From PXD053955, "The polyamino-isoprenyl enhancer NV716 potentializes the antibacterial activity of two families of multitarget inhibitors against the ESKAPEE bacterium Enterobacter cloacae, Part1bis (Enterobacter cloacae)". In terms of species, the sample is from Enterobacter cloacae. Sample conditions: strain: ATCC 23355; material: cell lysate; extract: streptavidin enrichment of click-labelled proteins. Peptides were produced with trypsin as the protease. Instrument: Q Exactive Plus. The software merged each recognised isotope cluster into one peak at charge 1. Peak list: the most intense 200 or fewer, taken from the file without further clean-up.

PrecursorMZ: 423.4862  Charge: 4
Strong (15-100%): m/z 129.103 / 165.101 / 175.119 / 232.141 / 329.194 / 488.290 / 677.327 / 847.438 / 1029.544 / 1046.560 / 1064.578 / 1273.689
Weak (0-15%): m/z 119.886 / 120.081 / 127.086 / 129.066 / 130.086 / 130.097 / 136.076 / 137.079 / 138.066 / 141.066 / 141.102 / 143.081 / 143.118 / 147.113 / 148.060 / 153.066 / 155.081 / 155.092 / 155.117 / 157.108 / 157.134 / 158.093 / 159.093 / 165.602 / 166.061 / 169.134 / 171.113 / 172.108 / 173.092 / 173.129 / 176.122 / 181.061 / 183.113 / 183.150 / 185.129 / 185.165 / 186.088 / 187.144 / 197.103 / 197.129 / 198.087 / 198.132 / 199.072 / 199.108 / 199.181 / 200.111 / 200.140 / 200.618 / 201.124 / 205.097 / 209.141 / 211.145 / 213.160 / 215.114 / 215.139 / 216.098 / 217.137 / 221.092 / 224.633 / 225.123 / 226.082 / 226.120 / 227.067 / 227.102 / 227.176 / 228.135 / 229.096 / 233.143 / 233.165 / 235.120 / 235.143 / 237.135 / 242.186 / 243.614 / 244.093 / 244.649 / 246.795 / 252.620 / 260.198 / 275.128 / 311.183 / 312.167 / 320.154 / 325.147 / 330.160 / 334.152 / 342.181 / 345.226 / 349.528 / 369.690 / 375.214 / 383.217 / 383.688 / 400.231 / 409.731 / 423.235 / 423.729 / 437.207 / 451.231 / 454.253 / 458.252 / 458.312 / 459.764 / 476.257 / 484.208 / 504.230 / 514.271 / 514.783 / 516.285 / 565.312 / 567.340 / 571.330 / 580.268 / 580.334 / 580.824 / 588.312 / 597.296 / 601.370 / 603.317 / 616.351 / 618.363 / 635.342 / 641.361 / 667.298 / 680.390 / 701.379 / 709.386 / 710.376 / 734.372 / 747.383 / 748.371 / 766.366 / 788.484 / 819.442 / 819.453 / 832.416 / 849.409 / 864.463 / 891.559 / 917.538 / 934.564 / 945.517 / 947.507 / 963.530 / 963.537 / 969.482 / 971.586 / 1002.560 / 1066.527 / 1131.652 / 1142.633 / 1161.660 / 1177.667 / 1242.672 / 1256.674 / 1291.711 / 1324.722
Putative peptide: QDKELLHVTLNAPGR
Probability correct: 99%
PTMs: none | Chemical formula: C73H123N23O23 | Calculated monoisotopic mass: 1689.9162 Da | Precursor mass error: -0.3 ppm | Explained intensity: 54% | Backbone bonds with an ion: 9 of 14 | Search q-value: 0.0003 | From protein: UDP-N-acetylmuramate--L-alanine ligase (murC, A0A7H8U970) | Position in protein: 277-291 | Precursor neutral mass: 1689.916 Da
Assignments: 127.086 is int. PG-CO, 155.081 is int. PG, 157.108 is y1-H2O, 158.093 is y1-NH3, 165.101 is y3 2+, 165.602 is y3 2+ M+1, 173.129 is int. VT-CO, 175.119 is y1, 176.122 is y1 M+1, 183.113 is int. VT-H2O, 186.088 is int. NA, 187.144 is int. TL-CO, 197.129 is int. TL-H2O, 198.132 is int. TL-H2O M+1, 199.181 is int. LL-CO, 200.140 is int. LN-CO, 200.618 is y4 2+, 201.124 is int. VT, 209.141 is int. HV-CO, 215.114 is y2-NH3, 215.139 is int. TL, 216.098 is a2, 226.082 is b2-H2O, 226.120 is int. APG, 227.067 is b2-NH3, 227.176 is int. LL, 228.135 is int. LN, 232.141 is y2, 233.143 is y2 M+1, 237.135 is int. HV, 244.093 is b2, 311.183 is y3-H2O, 312.167 is y3-NH3, 329.194 is y3, 400.231 is y4, 484.208 is b4-NH3, 514.271 is y5, 580.334 is b10-H2O 2+, 580.824 is b10-NH3 2+, 709.386 is b6-H2O, 710.376 is b6-NH3, 847.438 is b7-NH3, 864.463 is b7, 945.517 is b8-H2O, 947.507 is y9-NH3, 963.530 is b8, 1046.560 is b9-H2O, 1064.578 is b9, 1177.667 is b10, 1273.689 is b11-H2O, 1291.711 is b11